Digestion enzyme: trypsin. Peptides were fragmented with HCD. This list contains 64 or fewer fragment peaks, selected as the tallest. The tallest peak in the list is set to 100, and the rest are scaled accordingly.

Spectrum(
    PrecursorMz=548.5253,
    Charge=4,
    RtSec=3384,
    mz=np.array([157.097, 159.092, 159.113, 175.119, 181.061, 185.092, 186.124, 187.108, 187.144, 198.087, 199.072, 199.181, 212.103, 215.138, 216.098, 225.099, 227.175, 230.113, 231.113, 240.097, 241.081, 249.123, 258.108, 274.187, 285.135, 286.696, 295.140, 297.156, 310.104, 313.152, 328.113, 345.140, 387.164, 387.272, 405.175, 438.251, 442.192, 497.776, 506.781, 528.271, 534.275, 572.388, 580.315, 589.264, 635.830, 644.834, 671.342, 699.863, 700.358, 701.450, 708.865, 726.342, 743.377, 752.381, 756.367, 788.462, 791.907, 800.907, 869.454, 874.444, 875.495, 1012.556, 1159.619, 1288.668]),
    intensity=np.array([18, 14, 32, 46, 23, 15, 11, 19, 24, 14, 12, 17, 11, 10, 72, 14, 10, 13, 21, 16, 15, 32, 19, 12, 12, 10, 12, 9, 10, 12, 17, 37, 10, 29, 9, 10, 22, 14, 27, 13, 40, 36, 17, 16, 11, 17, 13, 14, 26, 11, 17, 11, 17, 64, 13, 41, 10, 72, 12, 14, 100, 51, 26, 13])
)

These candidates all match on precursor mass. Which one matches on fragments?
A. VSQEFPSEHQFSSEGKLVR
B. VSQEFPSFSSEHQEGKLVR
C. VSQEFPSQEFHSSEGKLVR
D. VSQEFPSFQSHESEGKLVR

Best fit: C
Matches (b and y ions) = 14 for A, 11 for B, 20 for C and 12 for D.

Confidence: 0.99
Ion assignments: y1+ at 175.119; y2+ at 274.187; y3+ at 387.272; y5+ at 572.388; y5++ at 286.696; y7+ at 788.462; y8+ at 875.495; y8++ at 438.251; y9+ at 1012.556; y9++ at 506.781; y10+ at 1159.619; y10++ at 580.315; y11+ at 1288.668; y11++ at 644.834; y12++ at 708.865; y13++ at 752.381; y14++ at 800.907; y14+++ at 534.275; y15++ at 874.444; b2+ at 187.108; y9-H2O++ at 497.776; y11-H2O++ at 635.830; y12-H2O++ at 699.863; y12-NH3++ at 700.358; y13-H2O++ at 743.377; y14-H2O++ at 791.907; b3-H2O+ at 297.156; a2+ at 159.113; internal PS-CO at 157.097; internal PS at 185.092; internal GK at 186.124; internal SQ-H2O at 198.087; internal SQ at 216.098; internal HS at 225.099; internal QE-CO at 230.113; internal QE-H2O at 240.097; internal QE at 258.108; internal FH at 285.135; internal PSQ-H2O at 295.140; internal PSQ at 313.152; internal SQE at 345.140; internal QEF-H2O at 387.164; internal QEF at 405.175; internal PSQE at 442.192; internal PSQEF at 589.264